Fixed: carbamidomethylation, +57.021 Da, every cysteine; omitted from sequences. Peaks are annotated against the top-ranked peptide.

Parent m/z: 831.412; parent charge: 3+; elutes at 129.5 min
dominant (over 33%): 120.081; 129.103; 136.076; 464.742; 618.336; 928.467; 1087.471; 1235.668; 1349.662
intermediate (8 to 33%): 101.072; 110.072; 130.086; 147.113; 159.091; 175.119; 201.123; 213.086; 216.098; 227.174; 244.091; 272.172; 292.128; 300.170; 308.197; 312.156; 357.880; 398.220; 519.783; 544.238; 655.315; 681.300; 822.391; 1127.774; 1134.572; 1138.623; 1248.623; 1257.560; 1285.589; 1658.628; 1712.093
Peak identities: [(175.119, "y1 +R"), (928.467, "y7"), (464.742, "y7^2+"), (1138.623, "y9 +PL"), (1235.668, "y10 +P"), (618.336, "y10^2+"), (398.220, "b3 +FHL"), (655.315, "b5 +QE"), (1087.471, "b9"), (544.238, "b9^2+"), (1257.560, "b11 +VA"), (822.391, "b15-H2O^2+"), (308.197, "internal-PPL"), (101.072, "immonium Q"), (110.072, "immonium H"), (120.081, "immonium F")]
Putative IDs:
1) FHLQETSEDVAPPLPPFHFQR (confidence 0.90)
Mods: none
Elemental formula: C116H166N30O32
Monoisotopic mass: 2491.2284 Da
Bond coverage: 7 of 20
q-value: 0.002
Protein match: Laminin subunit gamma-3 (LAMC3, Q9Y6N6)
Residues: 607-627
Organism: Homo sapiens

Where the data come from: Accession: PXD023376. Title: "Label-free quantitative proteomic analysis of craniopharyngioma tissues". The biological source of the sample is Homo sapiens. Sample details: material: tumor tissue; clinical group: papillary craniopharyngioma. Digested with trypsin. MS/MS on Q Exactive Plus, fragmentation by HCD.